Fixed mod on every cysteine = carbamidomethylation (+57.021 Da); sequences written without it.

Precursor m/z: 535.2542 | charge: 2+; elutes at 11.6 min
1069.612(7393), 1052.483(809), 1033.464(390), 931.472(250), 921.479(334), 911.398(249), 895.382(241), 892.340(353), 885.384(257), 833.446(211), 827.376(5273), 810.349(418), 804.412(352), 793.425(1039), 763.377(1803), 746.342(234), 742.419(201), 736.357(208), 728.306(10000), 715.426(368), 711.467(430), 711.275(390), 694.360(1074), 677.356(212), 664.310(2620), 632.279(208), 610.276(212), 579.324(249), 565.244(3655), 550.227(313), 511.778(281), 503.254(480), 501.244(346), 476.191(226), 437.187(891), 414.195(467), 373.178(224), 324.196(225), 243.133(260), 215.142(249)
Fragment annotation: 437.187: y3, 565.244: y4, 728.306: y5, 827.376: y6, 414.195: y6(2+), 243.133: b2, 895.382: b7, 501.244: y4-CH4SO, 664.310: y5-CH4SO, 711.275: y5-NH3, 763.377: y6-CH4SO, 810.349: y6-NH3, 324.196: b3-H2O, 215.142: a2, 503.254: precursor-CH4SO(2+)
Best candidate: ELVYQM(ox)DR (0.99)
Share of listed intensity explained: 63%
Cleavages seen: 5 of 7
Neutral mass: 1068.494 Da
Order not shown by the fragments: E1-L2, M6-D7

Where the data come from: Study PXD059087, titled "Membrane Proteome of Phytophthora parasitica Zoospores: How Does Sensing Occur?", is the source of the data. Biological source: Phytophthora nicotianae. The sample: material: zoospore flagella membrane fraction; time: zoospore stage; medium: V8 liquid medium, then 2% water agar for 7 days, zoospores released in water; extract: membrane-enriched (Mem-PER), SDS-PAGE gel band in-gel tryptic digest. Protein cleavage by trypsin. The mass spectrometer used for acquisition was timsTOF Pro.